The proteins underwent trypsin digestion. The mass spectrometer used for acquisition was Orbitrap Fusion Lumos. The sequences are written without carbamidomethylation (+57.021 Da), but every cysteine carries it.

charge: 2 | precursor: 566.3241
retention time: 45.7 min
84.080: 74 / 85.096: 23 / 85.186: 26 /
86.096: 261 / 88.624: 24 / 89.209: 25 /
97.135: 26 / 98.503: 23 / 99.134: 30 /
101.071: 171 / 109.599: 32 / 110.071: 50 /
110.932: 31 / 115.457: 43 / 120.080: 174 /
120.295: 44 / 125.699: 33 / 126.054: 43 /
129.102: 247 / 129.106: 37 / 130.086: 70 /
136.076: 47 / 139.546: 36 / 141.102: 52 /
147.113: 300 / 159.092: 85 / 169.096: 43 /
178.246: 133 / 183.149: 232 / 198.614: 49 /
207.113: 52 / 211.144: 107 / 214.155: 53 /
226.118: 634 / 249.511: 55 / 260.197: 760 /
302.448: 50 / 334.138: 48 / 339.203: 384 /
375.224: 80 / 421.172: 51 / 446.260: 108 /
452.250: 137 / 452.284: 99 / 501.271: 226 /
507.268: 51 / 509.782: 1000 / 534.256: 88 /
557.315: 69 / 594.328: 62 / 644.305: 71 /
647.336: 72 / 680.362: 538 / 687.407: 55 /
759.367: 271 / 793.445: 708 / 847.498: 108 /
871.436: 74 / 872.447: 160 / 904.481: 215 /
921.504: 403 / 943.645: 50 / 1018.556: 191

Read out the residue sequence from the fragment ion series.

The precursor ion (m/z 566.3241, charge 2+) has a neutral mass of 1130.634 Da.

Start at 19.018 (water plus a proton) and follow the y series from the C-terminus:
y1 147.113: +128.095 = K
y2 260.197: +113.084 = L/I
y3 375.224: +115.027 = D
y4 446.260: +71.036 = A
y6 680.362: +234.102 = a gap (could be A + Y, or F + S, or H + P, in either order)
y7 793.445: +113.083 = L/I
y8 921.504: +128.059 = Q
y9 1018.556: +97.052 = P
Last y ion to whole peptide (MH+): 113.08 = L/I

Starting from a proton (1.007), the b series reads from the N-terminus:
b2 211.144: +210.137 = a gap (could be L/I + P, in either order)
b3 339.203: +128.059 = Q
b4 452.284: +113.081 = L/I
b ion 872.447: +420.163 = an unresolved gap
Spacing between the final b ion and MH+ minus water: 241.18 = a gap (could be K + L/I, in either order)

Sequence with mass gaps: LPQL<gap 234.102>ADLK. L is written for L/I.

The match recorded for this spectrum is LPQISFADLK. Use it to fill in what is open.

SF weighs 234.100, for the gap of 234.102.
Peptide mass: 1130.634 Da (calculated).

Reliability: high
Peak identities:
mz,ion
509.782,y(9)(2+)
260.197,y(2)
793.445,y(7)
226.118,internal-PQ
680.362,y(6)
921.504,y(8)
339.203,b(3)
147.113,y(1)
86.096,immonium L/I
129.102,y(1)-18
183.149,a(2)
501.271,y(9)-17(2+)
904.481,y(8)-17
1018.556,y(9)
120.080,immonium F
101.071,immonium Q
872.447,b(8)
452.250,y(8)-18(2+)
446.260,y(4)
211.144,b(2)
452.284,b(4)
375.224,y(3)
84.080,immonium K-17
130.086,y(1)-17
557.315,prec-18(2+)
421.172,internal-SFAD
334.138,internal-FAD